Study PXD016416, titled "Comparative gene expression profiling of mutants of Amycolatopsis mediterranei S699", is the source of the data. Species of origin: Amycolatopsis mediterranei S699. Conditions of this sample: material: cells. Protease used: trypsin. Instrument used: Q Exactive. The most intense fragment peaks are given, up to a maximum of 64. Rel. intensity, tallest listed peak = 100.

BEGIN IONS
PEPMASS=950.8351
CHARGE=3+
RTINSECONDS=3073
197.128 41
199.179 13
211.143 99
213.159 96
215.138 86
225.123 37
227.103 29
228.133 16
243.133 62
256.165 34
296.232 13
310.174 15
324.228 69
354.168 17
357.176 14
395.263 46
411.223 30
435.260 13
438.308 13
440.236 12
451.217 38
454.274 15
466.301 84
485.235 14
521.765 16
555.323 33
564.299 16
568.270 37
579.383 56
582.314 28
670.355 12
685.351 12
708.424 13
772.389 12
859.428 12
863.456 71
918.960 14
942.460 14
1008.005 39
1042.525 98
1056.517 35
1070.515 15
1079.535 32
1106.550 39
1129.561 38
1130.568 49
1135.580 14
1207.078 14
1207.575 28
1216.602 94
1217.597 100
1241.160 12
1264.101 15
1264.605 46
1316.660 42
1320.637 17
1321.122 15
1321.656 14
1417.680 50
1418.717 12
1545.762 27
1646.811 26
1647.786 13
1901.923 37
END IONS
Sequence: ELEPLIAALPSATGATVSSPQFDTHAVK 90%
PTMs: none | Elemental formula: C127H204N32O42 | Precursor error: +0.8 ppm | Backbone bonds with an ion: 8 of 27 | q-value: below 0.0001 | Measured neutral mass: 2849.483 Da
Peak identities: 215.14: a2; 225.12: b2-H2O; 243.13: b2; 256.17: internal IAA; 324.23: internal PLI; 354.17: b3-H2O; 357.18: internal PSAT; 395.26: internal PLIA; 451.22: b4-H2O; 454.27: y4; 466.30: internal PLIAA; 485.24: internal PSATGA; 521.77: y9^2; 555.32: y5; 564.30: b5-H2O; 579.38: internal PLIAAL; 582.31: b5; 670.36: y6; 942.46: y19-NH3^2; 1042.53: y9; 1129.56: y10; 1130.57: y10 iso1; 1216.60: y11; 1217.60: y11 iso1